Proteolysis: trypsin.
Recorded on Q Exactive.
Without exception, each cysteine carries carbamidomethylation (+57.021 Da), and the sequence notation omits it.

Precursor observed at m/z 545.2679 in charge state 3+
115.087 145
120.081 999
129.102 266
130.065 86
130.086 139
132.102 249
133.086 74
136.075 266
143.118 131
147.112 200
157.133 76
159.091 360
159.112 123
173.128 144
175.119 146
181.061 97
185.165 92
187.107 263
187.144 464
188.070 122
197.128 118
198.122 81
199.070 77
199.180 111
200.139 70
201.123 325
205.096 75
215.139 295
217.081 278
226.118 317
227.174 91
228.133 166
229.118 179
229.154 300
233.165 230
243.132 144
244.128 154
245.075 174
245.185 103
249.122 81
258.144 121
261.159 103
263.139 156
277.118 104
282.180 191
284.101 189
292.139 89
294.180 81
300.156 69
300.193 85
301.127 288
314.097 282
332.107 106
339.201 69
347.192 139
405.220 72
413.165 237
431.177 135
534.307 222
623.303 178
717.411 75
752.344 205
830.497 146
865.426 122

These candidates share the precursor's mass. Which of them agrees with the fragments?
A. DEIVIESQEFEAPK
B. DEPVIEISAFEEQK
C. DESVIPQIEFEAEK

C

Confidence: secure
What each peak is:
mz,ion
147.112,y1 +K
347.192,y3 +AE
623.303,y5 +FE
752.344,y6 +E
865.426,y7 +I
245.075,b2 +DE
332.107,b3 +S
431.177,b4 +V
129.102,y1-H2O
130.086,y1-NH3
258.144,y2-H2O
314.097,b3-H2O
413.165,b4-H2O
217.081,a2
282.180,int(SVI-H2O)
300.193,int(SVI)
339.201,int(IPQ)
120.081,imm(F)